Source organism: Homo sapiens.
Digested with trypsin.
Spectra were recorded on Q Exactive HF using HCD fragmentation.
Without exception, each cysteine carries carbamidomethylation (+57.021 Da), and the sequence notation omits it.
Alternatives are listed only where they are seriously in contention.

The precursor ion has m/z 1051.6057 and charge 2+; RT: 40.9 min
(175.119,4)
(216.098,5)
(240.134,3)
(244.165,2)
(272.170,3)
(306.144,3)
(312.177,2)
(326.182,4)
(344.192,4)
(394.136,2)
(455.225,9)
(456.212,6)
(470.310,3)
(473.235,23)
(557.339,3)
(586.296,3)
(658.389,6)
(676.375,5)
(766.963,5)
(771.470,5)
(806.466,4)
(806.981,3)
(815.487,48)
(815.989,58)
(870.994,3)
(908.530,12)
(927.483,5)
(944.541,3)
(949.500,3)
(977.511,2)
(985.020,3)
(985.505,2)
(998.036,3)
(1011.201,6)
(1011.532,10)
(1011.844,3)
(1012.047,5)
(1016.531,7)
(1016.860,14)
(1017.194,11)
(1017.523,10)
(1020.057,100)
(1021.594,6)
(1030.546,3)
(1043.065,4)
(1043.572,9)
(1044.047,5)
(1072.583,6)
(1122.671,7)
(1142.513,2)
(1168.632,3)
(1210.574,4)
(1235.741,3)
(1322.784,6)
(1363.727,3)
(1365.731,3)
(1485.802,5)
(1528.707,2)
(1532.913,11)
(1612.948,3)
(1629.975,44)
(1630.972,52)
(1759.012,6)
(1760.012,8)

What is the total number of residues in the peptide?
19 residues long.

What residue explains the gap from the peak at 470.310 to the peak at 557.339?
Between the peaks lies a gap of 87.029, matching serine (S), for which the residue mass is 87.032.

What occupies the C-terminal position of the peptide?
Arginine, symbol R.

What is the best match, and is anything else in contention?
NTKEPPLSLTIHLTSPVVR (high)

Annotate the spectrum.
y1: 175.119
y4: 470.310
y5: 557.339
y6: 658.389
y7: 771.470
y8: 908.530
y10: 1122.671
y11: 1235.741
y12: 1322.784
y14: 1532.913
y14++: 766.963
y15: 1629.975
y15++: 815.487
y16: 1759.012
b2: 216.098
b3: 344.192
b4: 473.235
y15-NH3: 1612.948
y15-NH3++: 806.981
y16-H2O++: 870.994
b3-H2O: 326.182
b4-H2O: 455.225
b4-NH3: 456.212
y15++ isotope: 815.989
y15 isotope: 1630.972
y16 isotope: 1760.012

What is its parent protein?
Interleukin enhancer-binding factor 3 (ILF3, Q12906), residues 159 to 177.

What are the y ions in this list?
y1, y4, y5, y6, y7, y8, y10, y11, y12, y14, y15 and y16.

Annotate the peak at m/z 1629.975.
The ion at m/z 1629.975 is y15, corresponding to the last 15 residues (PPLSLTIHLTSPVVR), charge 1+.

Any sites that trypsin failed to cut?
1 in total, after K3.